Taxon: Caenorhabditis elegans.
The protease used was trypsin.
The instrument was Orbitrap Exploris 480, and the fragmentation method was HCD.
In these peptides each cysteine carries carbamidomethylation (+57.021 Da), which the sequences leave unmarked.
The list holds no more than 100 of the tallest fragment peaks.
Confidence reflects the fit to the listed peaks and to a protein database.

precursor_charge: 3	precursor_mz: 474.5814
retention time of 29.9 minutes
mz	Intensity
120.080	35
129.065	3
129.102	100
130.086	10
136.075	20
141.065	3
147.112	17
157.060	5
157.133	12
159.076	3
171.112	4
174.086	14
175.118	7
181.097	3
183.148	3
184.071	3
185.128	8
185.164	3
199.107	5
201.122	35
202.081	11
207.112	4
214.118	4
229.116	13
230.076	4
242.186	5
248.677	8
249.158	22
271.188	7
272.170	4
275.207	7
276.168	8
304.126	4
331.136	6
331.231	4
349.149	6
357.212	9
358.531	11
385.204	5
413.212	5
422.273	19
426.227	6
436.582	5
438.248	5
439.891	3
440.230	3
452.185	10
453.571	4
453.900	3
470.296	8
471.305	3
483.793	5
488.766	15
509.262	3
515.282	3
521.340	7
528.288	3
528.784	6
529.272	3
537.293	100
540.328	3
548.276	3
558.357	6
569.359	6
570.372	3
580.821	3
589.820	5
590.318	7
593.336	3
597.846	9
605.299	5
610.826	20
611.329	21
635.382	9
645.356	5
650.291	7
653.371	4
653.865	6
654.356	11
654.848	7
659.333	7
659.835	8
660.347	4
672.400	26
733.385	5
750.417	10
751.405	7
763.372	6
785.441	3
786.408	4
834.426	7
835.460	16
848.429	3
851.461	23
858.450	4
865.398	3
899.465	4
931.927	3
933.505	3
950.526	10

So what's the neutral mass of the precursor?
(m/z − 1.00728) × 3 = 1420.722 Da.

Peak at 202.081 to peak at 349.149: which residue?
The observed gap, 147.068, agrees with the residue mass of phenylalanine (F), 147.068.

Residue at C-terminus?
Arginine, R.

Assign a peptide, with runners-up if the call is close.
NSFPTFATQRPR [99%]

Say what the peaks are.
ion	m/z
y1	175.12
y2	272.17
y7 2+	438.25
y8 2+	488.77
y9 2+	537.29
y9 3+	358.53
y10 2+	610.83
b2	202.08
b3	349.15
y7-NH3	858.45
y9-H2O 2+	528.29
y9-NH3 2+	528.78
b2-H2O	184.07
b3-H2O	331.14
a2	174.09
Imm-F	120.08
y10 2+ 13C	611.33